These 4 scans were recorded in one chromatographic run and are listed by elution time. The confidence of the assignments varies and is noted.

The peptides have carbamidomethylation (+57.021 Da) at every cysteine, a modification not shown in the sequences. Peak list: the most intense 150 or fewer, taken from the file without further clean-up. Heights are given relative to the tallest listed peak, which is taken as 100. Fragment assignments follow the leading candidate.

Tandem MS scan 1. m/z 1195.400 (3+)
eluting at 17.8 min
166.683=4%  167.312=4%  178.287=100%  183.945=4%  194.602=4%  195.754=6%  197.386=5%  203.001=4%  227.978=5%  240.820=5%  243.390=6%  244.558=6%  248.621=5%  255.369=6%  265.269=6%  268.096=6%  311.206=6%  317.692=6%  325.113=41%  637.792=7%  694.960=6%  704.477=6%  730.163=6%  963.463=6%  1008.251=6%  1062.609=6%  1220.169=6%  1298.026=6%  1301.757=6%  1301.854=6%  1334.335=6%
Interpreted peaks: -
Proposed peptide: unassigned

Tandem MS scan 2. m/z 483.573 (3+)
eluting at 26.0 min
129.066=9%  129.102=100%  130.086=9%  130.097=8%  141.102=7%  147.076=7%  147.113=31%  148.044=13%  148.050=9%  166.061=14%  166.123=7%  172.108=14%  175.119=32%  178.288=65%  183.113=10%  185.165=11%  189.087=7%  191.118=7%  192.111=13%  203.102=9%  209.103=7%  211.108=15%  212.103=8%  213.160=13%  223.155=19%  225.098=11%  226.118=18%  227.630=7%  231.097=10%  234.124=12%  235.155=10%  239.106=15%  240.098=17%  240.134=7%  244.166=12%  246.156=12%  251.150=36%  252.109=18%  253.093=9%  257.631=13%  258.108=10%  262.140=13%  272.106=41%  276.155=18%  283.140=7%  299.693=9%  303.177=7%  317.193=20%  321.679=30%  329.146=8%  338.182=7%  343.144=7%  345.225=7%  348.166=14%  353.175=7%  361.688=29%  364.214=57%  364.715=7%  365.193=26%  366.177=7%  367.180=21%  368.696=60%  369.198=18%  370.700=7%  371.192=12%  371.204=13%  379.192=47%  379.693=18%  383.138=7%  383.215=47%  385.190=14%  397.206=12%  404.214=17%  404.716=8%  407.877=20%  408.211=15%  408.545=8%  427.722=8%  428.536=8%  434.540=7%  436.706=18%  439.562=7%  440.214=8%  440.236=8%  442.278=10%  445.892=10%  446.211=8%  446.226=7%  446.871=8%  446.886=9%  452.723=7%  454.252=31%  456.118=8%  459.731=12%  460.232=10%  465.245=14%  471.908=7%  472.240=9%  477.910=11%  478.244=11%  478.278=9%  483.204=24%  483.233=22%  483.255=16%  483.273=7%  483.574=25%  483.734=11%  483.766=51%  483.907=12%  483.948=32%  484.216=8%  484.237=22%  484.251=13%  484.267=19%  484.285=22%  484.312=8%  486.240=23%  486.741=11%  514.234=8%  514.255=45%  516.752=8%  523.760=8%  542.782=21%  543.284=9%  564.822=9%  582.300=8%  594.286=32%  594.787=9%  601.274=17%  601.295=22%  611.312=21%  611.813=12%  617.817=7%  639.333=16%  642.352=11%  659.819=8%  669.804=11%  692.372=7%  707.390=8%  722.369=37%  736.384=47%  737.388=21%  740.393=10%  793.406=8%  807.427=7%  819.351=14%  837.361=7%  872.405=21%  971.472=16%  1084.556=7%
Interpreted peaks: -
Proposed peptide: no reliable match

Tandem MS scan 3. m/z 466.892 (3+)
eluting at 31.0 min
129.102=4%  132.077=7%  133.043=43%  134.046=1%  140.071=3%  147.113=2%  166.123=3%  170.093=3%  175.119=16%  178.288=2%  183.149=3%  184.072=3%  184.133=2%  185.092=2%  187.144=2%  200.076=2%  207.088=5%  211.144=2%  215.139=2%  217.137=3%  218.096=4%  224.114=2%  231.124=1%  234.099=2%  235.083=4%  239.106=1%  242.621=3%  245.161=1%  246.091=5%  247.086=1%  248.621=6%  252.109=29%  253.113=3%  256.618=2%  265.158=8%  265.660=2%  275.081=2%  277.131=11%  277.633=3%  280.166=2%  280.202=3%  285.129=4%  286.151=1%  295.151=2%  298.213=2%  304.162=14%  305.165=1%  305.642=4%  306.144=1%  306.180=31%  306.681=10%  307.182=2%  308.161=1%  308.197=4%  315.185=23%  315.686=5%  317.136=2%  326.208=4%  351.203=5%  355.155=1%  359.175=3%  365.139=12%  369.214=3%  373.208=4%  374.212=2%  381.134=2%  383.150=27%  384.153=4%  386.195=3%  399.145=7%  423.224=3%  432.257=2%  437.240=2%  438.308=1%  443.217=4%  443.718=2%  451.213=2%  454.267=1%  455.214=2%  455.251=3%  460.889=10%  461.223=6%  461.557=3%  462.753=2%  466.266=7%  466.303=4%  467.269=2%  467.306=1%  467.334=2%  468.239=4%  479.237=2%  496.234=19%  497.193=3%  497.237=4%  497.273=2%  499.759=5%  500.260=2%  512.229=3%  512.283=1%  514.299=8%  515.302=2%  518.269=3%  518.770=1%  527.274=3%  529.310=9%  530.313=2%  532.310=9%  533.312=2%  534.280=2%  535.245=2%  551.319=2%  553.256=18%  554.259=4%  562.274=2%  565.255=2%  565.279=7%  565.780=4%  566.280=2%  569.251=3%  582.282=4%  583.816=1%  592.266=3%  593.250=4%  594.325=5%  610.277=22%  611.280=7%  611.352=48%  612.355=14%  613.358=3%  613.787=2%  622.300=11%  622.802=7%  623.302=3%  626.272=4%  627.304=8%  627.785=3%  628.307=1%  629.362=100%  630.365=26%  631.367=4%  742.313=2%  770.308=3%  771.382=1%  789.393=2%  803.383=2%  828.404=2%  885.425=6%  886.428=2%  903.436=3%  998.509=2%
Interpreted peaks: -
Proposed peptide: unidentified

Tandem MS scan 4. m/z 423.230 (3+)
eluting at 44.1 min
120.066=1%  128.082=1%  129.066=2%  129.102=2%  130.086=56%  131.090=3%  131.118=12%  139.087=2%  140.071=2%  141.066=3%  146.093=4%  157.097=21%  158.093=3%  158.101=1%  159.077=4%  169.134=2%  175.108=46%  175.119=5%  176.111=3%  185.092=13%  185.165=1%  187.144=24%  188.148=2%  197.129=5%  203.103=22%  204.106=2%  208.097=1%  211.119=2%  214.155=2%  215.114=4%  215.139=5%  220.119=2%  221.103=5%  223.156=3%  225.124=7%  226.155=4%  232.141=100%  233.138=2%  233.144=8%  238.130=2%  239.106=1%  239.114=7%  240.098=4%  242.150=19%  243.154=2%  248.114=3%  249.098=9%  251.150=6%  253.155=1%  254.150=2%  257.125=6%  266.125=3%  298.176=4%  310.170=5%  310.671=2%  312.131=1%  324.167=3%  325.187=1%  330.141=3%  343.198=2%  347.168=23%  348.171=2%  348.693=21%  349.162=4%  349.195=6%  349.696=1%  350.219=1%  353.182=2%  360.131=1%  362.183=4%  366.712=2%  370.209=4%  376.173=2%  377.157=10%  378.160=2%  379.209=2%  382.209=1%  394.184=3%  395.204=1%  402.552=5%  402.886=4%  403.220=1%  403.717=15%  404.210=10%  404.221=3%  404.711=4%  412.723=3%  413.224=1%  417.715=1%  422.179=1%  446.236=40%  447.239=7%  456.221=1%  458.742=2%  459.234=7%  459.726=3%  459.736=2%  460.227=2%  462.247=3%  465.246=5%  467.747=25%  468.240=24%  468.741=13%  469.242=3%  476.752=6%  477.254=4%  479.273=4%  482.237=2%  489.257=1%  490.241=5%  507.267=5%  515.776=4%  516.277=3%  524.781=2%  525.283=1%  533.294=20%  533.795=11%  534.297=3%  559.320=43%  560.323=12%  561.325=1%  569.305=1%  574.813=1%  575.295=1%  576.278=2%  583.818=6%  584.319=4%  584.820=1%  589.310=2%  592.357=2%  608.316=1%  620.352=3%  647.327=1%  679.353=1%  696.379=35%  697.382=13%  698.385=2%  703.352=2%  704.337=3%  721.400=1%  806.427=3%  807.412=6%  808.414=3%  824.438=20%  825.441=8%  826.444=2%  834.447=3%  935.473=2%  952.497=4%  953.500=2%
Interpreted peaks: -
Proposed peptide: no peptide assigned

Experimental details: This sample is of Escherichia coli origin. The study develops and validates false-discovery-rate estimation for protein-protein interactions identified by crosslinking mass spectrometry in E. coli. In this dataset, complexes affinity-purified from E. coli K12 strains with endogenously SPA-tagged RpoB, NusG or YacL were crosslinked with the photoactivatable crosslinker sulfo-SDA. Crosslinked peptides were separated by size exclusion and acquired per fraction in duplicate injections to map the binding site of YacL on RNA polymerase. Anti-FLAG pulldown with TEV elution; sulfo-SDA crosslinking (50-1000 µM) with UV stimulation at 365 nm; LysC/trypsin digestion; Superdex peptide SEC fractionation; nanoLC on 50 cm EASY-Spray C18; Orbitrap Fusion Lumos DDA with HCD; xiSEARCH. Sample details: run type: fraction series; strain: K12; material: affinity pull-down eluate from cell lysate; genotype: SPA-tagged rpoB; treatment: anti-FLAG pull-down, bait RpoB; extract: sulfo-SDA crosslinked tryptic peptides, peptide size exclusion fraction; fraction: SEC fraction 11. Peptides were produced with trypsin as the protease. Mass spectrometer used: Orbitrap Fusion Lumos.